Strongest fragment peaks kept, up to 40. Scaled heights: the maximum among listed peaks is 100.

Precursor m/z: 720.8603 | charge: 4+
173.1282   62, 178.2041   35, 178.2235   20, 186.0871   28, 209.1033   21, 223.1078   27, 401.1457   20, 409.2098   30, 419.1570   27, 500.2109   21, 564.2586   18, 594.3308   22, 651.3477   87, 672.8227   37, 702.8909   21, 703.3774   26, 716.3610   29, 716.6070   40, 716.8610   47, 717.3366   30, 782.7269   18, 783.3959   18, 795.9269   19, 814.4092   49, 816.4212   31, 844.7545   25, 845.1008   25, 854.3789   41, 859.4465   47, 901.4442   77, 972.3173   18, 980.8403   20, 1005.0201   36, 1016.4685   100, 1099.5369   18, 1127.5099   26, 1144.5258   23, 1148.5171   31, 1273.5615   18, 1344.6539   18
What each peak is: 186.0871: b2, 209.1033: internal AH, 409.2098: y3, 419.1570: b4-NH3, 564.2586: y10-NH3++, 594.3308: y5, 651.3477: y6, 702.8909: b13-H2O++, 703.3774: b13-NH3++, 716.3610: parent-H2O++++, 716.6070: parent-NH3++++, 716.8610: parent-NH3++++ isotope, 782.7269: y21+++, 795.9269: b15-NH3++, 814.4092: y7, 844.7545: y23+++, 854.3789: b8-H2O, 901.4442: y8, 1005.0201: y18++, 1016.4685: y9, 1127.5099: y10-NH3, 1144.5258: y10, 1273.5615: y11
Best match: QGYSVEAHPKIVLGQEQDSYGGKFDK
Assignment confidence: probable
Molecular formula: C128H194N34O42
Calculated mass: 2879.4090 Da
Precursor error: +1.1 ppm
Explained intensity: 63%
Protein's organism: Macaca mulatta
Order not fixed by the main ion series: Q1-G2, S4-V5, E6-H8, P9-Q15, G22-K23, F24-K26

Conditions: The sample originates from Macaca mulatta. The enzyme used for digestion was trypsin. Instrument = Orbitrap Fusion Lumos; fragmentation = HCD.